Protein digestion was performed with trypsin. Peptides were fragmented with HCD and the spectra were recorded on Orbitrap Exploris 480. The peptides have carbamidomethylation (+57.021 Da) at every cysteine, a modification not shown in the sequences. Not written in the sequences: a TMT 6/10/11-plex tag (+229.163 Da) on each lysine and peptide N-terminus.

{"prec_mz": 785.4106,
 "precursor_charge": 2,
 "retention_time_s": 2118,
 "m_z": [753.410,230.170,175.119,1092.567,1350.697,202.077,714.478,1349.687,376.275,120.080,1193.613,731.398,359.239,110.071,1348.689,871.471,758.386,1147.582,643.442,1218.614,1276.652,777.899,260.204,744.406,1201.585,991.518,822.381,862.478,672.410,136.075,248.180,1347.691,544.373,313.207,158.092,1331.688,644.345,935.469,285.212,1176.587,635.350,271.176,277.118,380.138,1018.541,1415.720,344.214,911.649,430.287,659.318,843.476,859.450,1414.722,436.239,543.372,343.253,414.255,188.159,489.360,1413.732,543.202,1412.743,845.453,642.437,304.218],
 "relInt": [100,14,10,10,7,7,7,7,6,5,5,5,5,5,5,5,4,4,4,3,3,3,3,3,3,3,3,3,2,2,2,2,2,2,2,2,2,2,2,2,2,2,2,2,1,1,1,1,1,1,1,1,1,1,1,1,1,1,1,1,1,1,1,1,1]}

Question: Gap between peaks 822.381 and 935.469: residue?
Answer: With a residue mass of 113.084, leucine or isoleucine (L/I) matches the gap of 113.088.

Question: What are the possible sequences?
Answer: M[Oxidation]TTENIFEAIR (high)

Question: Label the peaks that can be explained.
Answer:
mz,ion
753.410,prec-CH4SO++
230.170,intact tag
175.119,y1
1092.567,y9
120.080,immonium F
1193.613,y10
359.239,y3
871.471,b6-CH4SO
758.386,b5-CH4SO
1147.582,b8-CH4SO
1218.614,b9-CH4SO
991.518,y8
822.381,b5
862.478,y7
158.092,y1-NH3
644.345,b4-CH4SO
935.469,b6
1176.587,y10-NH3
635.350,y5
271.176,y2-NH3
1018.541,b7-CH4SO
414.255,b2-CH4SO
845.453,y7-NH3

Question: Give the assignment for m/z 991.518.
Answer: m/z 991.518 is due to y8, that is, the last 8 residues (ENIFEAIR), charge 1+.

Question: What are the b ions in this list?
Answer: b5 and b6.

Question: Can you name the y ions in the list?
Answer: y1, y3, y5, y7, y8, y9 and y10.